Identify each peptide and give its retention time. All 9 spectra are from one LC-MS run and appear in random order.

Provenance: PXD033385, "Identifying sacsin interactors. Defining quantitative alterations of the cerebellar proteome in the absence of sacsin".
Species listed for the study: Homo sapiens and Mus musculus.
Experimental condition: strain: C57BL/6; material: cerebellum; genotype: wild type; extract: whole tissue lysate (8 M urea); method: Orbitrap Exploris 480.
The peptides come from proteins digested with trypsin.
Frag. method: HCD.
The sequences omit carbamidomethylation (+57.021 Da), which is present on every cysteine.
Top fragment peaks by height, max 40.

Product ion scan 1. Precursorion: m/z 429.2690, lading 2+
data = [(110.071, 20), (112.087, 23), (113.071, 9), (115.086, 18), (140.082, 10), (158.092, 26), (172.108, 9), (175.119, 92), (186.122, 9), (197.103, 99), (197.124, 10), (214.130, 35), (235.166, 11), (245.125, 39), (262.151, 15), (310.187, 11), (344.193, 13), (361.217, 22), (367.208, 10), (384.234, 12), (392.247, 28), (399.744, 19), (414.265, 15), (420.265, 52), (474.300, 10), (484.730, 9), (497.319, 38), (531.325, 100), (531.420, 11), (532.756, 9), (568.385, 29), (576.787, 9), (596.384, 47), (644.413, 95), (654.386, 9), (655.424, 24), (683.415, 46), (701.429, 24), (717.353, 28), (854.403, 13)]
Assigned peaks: 175.119 (y1) | 262.151 (y2) | 361.217 (y3) | 474.300 (y4) | 531.325 (y5) | 644.413 (y6) | 214.130 (b2) | 384.234 (b4) | 497.319 (b5) | 596.384 (b6) | 683.415 (b7) | 158.092 (y1-NH3) | 245.125 (y2-NH3) | 344.193 (y3-NH3) | 392.247 (y7-NH3++) | 197.103 (b2-NH3) | 310.187 (b3-NH3) | 367.208 (b4-NH3) | 655.424 (a7) | 420.265 (p-H2O++) | 112.087 (Imm-R-NH3)
Matches:
* GRIGIVSR, probability 0.99
RT (min): 19.0

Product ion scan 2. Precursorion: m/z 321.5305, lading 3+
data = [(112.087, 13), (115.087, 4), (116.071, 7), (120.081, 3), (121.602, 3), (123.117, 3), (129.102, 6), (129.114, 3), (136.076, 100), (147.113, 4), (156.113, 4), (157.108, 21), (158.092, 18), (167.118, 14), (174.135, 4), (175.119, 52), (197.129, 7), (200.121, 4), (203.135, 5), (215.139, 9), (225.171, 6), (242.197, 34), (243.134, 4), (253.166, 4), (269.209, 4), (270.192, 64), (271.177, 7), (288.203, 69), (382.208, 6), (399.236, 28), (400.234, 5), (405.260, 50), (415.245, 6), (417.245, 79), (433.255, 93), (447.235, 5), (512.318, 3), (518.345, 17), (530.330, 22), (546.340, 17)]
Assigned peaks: 175.119 (y1) | 288.203 (y2) | 417.245 (y3) | 530.330 (y4) | 270.192 (b2) | 433.255 (b3) | 546.340 (b4) | 157.108 (y1-H2O) | 158.092 (y1-NH3) | 271.177 (y2-NH3) | 399.236 (y3-H2O) | 200.121 (y3-H2O++) | 512.318 (y4-H2O) | 253.166 (b2-NH3) | 415.245 (b3-H2O) | 129.114 (a1) | 242.197 (a2) | 405.260 (a3) | 518.345 (a4) | 215.139 (int LE-CO) | 243.134 (int LE) | 112.087 (Imm-R-NH3) | 136.076 (Imm-Y)
Matches:
* RIYLELR, probability 0.99
RT (min): 34.0

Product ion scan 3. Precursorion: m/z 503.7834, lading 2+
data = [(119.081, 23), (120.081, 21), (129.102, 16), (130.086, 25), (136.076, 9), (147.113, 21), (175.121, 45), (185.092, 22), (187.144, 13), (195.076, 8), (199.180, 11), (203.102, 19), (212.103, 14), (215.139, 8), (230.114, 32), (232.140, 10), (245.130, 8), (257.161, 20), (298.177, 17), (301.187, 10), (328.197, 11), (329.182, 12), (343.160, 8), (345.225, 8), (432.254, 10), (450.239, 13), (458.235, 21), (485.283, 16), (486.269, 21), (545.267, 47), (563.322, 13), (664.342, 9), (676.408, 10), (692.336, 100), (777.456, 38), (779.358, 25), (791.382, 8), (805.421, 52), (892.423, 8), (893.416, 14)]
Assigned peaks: 147.113 (y1) | 450.239 (y4) | 563.322 (y5) | 676.408 (y6) | 777.456 (y7) | 230.114 (b2) | 129.102 (y1-H2O) | 130.086 (y1-NH3) | 212.103 (b2-H2O)
Matches:
* TQTIITAMK, probability 0.99
Probably co-isolated: TTIFSPEGR, 2+, precursor 504.26. Ions: 175.121 (y1) | 203.102 (b2) | 232.140 (y2) | 458.235 (y4) | 545.267 (y5) | 692.336 (y6) | 805.421 (y7)
RT (min): 32.3

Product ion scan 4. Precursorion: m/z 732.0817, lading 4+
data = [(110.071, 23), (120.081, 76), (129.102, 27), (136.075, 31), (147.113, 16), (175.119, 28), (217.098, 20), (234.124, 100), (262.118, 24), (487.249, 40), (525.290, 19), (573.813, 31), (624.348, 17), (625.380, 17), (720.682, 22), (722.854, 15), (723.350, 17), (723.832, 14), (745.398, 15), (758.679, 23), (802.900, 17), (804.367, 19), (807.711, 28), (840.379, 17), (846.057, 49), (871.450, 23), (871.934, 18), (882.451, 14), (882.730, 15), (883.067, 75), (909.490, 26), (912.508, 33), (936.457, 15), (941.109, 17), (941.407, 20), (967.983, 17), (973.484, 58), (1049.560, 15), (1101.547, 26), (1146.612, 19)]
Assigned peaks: 175.119 (y1) | 625.380 (y5) | 912.508 (y8) | 1049.560 (y9) | 525.290 (y9++) | 1146.612 (y10) | 573.813 (y10++) | 624.348 (y11++) | 745.398 (y13++) | 802.900 (y14++) | 871.450 (y15++) | 758.679 (y19+++) | 807.711 (y20+++) | 846.057 (y21+++) | 262.118 (b2) | 234.124 (a2) | 110.071 (Imm-H) | 120.081 (Imm-F)
Matches:
* NFQDFDCQEHDIETPHGMVHVTIR, probability 0.99
RT (min): 48.3

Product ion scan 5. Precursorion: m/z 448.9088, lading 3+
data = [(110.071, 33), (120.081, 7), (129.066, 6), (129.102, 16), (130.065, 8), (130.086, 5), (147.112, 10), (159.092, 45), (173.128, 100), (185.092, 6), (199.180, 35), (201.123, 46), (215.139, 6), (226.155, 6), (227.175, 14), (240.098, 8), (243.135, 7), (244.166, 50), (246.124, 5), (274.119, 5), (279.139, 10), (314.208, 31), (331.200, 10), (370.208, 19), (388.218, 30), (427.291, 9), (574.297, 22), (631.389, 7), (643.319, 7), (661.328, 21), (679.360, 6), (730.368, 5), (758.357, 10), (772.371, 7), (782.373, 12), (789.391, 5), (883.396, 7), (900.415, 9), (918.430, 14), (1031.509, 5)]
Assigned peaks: 147.112 (y1) | 244.166 (y2) | 331.200 (y3) | 388.218 (y4) | 574.297 (y5) | 661.328 (y6) | 789.391 (y7) | 918.430 (y8) | 1031.509 (y9) | 201.123 (b2) | 314.208 (b3) | 427.291 (b4) | 129.102 (y1-H2O) | 130.086 (y1-NH3) | 226.155 (y2-H2O) | 370.208 (y4-H2O) | 279.139 (y5-NH3++) | 643.319 (y6-H2O) | 772.371 (y7-NH3) | 900.415 (y8-H2O) | 173.128 (a2) | 185.092 (int SP) | 199.180 (int II-CO) | 215.139 (int IE-CO) | 227.175 (int II) | 243.135 (int IE) | 246.124 (int SW-CO) | 274.119 (int SW) | 159.092 (Imm-W)
Matches:
* TVIIEQSWGSPK, probability 0.99
RT (min): 43.5

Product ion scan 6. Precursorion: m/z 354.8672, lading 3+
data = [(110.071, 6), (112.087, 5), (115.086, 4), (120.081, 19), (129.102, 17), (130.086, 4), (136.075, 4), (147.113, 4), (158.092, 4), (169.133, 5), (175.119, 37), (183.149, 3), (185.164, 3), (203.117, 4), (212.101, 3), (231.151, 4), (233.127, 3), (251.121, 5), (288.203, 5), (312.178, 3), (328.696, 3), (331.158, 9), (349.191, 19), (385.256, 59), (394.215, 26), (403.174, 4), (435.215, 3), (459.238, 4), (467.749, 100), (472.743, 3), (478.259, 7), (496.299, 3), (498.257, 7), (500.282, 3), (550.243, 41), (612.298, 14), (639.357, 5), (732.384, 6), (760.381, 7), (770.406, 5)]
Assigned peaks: 175.119 (y1) | 288.203 (y2) | 385.256 (y3) | 500.282 (y4) | 328.696 (y5++) | 394.215 (y6++) | 467.749 (y7++) | 158.092 (y1-NH3) | 639.357 (y5-NH3) | 459.238 (y7-NH3++) | 331.158 (b5-NH3++) | 349.191 (p-NH3+++) | 403.174 (int MRD) | 435.215 (int FMR) | 550.243 (int FMRD) | 112.087 (Imm-R-NH3) | 120.081 (Imm-F)
Matches:
* KFMRDPIR, probability 0.99
RT (min): 19.9

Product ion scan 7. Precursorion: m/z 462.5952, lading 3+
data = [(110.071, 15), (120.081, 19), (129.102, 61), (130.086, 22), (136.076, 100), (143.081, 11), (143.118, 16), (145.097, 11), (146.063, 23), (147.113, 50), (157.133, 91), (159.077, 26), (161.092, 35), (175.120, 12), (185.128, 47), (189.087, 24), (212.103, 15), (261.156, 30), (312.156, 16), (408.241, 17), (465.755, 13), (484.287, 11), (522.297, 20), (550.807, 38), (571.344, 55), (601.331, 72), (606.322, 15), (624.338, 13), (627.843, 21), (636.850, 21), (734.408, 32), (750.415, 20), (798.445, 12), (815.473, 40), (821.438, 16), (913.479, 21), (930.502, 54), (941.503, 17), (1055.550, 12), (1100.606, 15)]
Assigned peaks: 147.113 (y1) | 261.156 (y2) | 815.473 (y7) | 408.241 (y7++) | 930.502 (y8) | 465.755 (y8++) | 522.297 (y9++) | 1100.606 (y10) | 550.807 (y10++) | 601.331 (y11++) | 636.850 (y12++) | 185.128 (b2) | 129.102 (y1-H2O) | 130.086 (y1-NH3) | 798.445 (y7-NH3) | 913.479 (y8-NH3) | 627.843 (y12-H2O++) | 157.133 (a2) | 159.077 (int TG)
Matches:
* LATGLDGVRIENK, probability 0.99
RT (min): 34.1

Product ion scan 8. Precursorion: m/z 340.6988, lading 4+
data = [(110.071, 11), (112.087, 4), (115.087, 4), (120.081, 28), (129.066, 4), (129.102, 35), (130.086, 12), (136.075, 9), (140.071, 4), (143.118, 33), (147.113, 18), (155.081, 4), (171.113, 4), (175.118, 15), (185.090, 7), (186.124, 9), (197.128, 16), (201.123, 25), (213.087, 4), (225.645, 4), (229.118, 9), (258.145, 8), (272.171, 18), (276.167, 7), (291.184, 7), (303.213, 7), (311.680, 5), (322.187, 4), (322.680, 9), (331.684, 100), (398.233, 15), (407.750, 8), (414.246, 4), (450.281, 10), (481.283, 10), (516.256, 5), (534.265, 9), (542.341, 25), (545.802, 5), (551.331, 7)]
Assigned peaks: 147.113 (y1) | 303.213 (y2) | 542.341 (y5) | 407.750 (y8++) | 272.171 (y8+++) | 481.283 (y9++) | 545.802 (y10++) | 171.113 (b2) | 129.102 (y1-H2O) | 130.086 (y1-NH3) | 143.118 (a2) | 112.087 (Imm-R-NH3) | 120.081 (Imm-F)
Matches:
* GIVEFSGKPAARK, probability 0.99
RT (min): 21.7

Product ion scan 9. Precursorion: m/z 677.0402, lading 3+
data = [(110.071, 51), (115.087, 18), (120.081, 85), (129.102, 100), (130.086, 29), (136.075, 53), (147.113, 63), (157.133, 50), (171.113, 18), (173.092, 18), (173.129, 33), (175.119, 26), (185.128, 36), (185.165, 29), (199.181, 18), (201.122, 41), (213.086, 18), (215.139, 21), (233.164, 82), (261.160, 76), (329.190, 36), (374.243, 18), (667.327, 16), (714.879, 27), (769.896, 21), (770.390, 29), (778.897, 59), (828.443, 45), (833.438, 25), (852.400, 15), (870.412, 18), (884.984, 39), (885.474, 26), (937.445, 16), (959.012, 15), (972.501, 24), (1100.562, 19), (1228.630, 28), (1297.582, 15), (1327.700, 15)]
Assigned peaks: 175.119 (y1) | 329.190 (y3) | 972.501 (y9) | 1100.562 (y10) | 1228.630 (y11) | 1327.700 (y12) | 714.879 (y13++) | 778.897 (y14++) | 828.443 (y15++) | 884.984 (y16++) | 261.160 (b2) | 374.243 (b3) | 769.896 (y14-H2O++) | 770.390 (y14-NH3++) | 233.164 (a2) | 173.129 (int TV-CO) | 201.122 (int TV) | 120.081 (Imm-F)
Matches:
* LFLVQTVQQASKEDIPGR, probability 0.99
RT (min): 57.2